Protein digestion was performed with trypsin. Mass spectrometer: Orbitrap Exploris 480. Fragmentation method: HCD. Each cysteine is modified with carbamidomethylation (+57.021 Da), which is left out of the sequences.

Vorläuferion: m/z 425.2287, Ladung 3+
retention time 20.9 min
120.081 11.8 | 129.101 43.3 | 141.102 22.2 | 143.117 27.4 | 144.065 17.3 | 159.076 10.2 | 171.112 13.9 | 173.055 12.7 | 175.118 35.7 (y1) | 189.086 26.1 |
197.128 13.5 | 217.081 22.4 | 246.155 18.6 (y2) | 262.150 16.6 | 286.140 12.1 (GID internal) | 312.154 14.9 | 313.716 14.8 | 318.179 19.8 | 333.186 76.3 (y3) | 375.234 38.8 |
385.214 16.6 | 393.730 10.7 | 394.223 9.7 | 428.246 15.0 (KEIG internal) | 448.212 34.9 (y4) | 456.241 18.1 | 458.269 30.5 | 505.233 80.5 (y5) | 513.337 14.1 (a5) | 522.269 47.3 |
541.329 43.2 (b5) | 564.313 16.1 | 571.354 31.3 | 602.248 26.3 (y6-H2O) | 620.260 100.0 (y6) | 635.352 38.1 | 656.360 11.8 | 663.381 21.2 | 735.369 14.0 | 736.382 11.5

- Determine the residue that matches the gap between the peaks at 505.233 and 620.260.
  A residue mass of 115.027, that of aspartate (D), matches the observed gap of 115.027.

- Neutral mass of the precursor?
  Applying (m/z − 1.00728) × 3 yields 1272.664 Da.

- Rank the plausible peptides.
  LKEIGIDGDSAR (confidence 98%)

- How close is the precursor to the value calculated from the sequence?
  The error is -2.4 ppm relative to the theoretical m/z of 425.2297.